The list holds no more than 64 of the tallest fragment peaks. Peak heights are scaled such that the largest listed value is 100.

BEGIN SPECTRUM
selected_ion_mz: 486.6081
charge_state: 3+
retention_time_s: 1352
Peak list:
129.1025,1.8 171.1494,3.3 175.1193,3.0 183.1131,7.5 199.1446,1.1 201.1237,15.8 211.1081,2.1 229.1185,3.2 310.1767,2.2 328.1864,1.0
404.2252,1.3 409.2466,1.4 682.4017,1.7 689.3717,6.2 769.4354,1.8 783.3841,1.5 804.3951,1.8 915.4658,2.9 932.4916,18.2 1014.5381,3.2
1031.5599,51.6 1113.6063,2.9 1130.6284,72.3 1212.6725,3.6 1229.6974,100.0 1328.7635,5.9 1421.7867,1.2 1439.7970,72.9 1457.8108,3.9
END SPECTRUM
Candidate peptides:
1) EVVVVKDRETQR: 99%
PTMs: none; Calculated mass: 1456.7998 Da; Precursor error: +1.8 ppm; Share of listed intensity explained: 78%; Bond coverage: 9 of 11; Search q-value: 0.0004
Identified fragments: int. VV-CO (171.1494); y1 (175.1193); int. VV (199.1446); a2 (201.1237); b2-H2O (211.1081); b2 (229.1185); b3-H2O (310.1767); b3 (328.1864); y3 (404.2252); b4-H2O (409.2466); y5 (689.3717); y6 (804.3951); y7-NH3 (915.4658); y7 (932.4916); y8-NH3 (1014.5381); y8 (1031.5599); y9-NH3 (1113.6063); y9 (1130.6284); y10-NH3 (1212.6725); y10 (1229.6974); y11 (1328.7635); precursor (1457.8108)

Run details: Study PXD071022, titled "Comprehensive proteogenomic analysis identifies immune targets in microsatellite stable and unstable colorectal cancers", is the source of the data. Sample origin: Homo sapiens. Sample conditions: material: primary tumor tissue (colon); clinical group: colorectal adenocarcinoma; extract: HLA class I peptides (W6/32 immunoprecipitation). No enzymatic digestion preceded the measurement of these peptides. The measurements were made on Orbitrap Ascend.